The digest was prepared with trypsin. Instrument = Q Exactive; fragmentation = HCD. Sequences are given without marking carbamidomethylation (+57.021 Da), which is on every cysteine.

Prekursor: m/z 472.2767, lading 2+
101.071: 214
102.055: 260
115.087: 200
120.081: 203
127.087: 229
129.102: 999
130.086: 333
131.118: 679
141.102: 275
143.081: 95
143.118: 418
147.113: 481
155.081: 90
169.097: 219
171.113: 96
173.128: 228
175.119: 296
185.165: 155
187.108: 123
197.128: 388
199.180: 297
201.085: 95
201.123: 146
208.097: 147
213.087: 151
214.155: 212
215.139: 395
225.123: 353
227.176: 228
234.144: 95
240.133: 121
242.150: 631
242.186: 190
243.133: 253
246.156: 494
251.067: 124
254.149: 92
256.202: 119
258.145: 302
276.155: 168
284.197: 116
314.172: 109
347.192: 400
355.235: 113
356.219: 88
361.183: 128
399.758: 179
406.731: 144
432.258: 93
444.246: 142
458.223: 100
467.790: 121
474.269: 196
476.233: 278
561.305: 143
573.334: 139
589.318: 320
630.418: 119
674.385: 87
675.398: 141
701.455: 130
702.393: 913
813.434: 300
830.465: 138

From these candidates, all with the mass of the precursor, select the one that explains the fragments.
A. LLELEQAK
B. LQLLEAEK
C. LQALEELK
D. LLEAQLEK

Option B: LQLLEAEK. Matched fragment ions of the b and y series: 4 for A, 8 for B, 4 for C and 5 for D.

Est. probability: 99%
Assigned peaks: 147.11 is y1 | 276.16 is y2 | 347.19 is y3 | 476.23 is y4 | 589.32 is y5 | 830.47 is y7 | 242.15 is b2 | 355.24 is b3 | 129.10 is y1-H2O | 130.09 is y1-NH3 | 258.15 is y2-H2O | 458.22 is y4-H2O | 813.43 is y7-NH3 | 406.73 is y7-H2O²⁺ | 225.12 is b2-NH3 | 214.16 is a2 | 314.17 is int LEA | 356.22 is int LLE | 101.07 is Imm-Q | 102.06 is Imm-E